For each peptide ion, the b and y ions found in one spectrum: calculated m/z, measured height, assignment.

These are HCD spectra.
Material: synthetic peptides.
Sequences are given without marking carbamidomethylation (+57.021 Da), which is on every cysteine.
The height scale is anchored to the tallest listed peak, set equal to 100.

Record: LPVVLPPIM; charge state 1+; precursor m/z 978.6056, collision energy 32
211.1441 | 14 b2
263.1424 | 2 y2
310.2125 | 16 b3
360.1952 | 14 y3
409.2809 | 34 b4
457.2479 | 100 y4
522.3650 | 5 b5
570.3320 | 2 y5
619.4178 | 1 b6

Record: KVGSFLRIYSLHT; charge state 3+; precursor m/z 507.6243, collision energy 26
120.0655 | 9 y1
228.1707 | 9 b2
257.1244 | 19 y2
457.2405 | 2 y4
575.3244 | 2 y9^2
576.3322 | 9 b10^2
632.8743 | 45 b11^2
647.3511 | 100 y11^2
696.8853 | 77 y12^2
701.4037 | 6 b12^2

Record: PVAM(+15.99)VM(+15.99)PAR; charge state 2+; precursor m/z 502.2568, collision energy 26
175.1190 | 6 y1
197.1284 | 51 b2
268.1656 | 18 b3
343.2088 | 19 y3
368.6777 | 3 y6^2
404.1962 | 11 y7^2
415.2010 | 12 b4
453.7304 | 7 y8^2
490.2442 | 14 y4
514.2694 | 8 b5
589.3126 | 21 y5
661.3048 | 8 b6
736.3480 | 17 y6
807.3851 | 100 y7
829.3947 | 2 b8
906.4536 | 16 y8

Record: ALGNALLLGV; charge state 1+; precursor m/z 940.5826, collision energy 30
175.1077 | 4 y2
185.1284 | 20 b2
242.1499 | 4 b3
288.1918 | 16 y3
356.1928 | 71 b4
401.2758 | 5 y4
427.2299 | 98 b5
514.3599 | 4 y5
540.3140 | 100 b6
653.3981 | 62 b7
766.4822 | 16 b8
823.5036 | 5 b9

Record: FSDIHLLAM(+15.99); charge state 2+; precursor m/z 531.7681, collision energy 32
166.0532 | 100 y1
235.1077 | 15 b2
237.0903 | 73 y2
350.1347 | 14 b3
350.1744 | 5 y3
463.2585 | 7 y4
600.2776 | 44 b5
713.3617 | 49 b6
826.4457 | 18 b7
828.4284 | 17 y7
897.4828 | 15 b8
915.4604 | 30 y8

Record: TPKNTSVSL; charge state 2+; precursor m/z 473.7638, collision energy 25
132.1019 | 22 y1
199.1077 | 3 b2
219.1339 | 100 y2
315.1663 | 5 b6^2
318.2024 | 3 y3
327.2027 | 1 b3
364.7005 | 5 b7^2
408.2165 | 22 b8^2
423.2400 | 9 y8^2
441.2456 | 2 b4
542.2933 | 2 b5
629.3253 | 17 b6
728.3937 | 68 b7
748.4199 | 3 y7
815.4258 | 17 b8
845.4727 | 1 y8

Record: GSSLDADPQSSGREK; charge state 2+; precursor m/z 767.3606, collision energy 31
147.1128 | 1 y1
232.0928 | 5 b3
345.1768 | 3 b4
444.7303 | 14 y8^2
460.2038 | 6 b5
489.2780 | 4 y4
531.2409 | 3 b6
537.7623 | 6 y10^2
576.3100 | 5 y5
595.2758 | 5 y11^2
646.2679 | 12 b7
651.8179 | 5 y12^2
663.3420 | 9 y6
695.3339 | 7 y13^2
738.8499 | 2 y14^2
791.4006 | 3 y7
888.4534 | 100 y8
1003.4803 | 14 y9
1074.5175 | 12 y10
1189.5443 | 15 y11
1302.6284 | 1 y12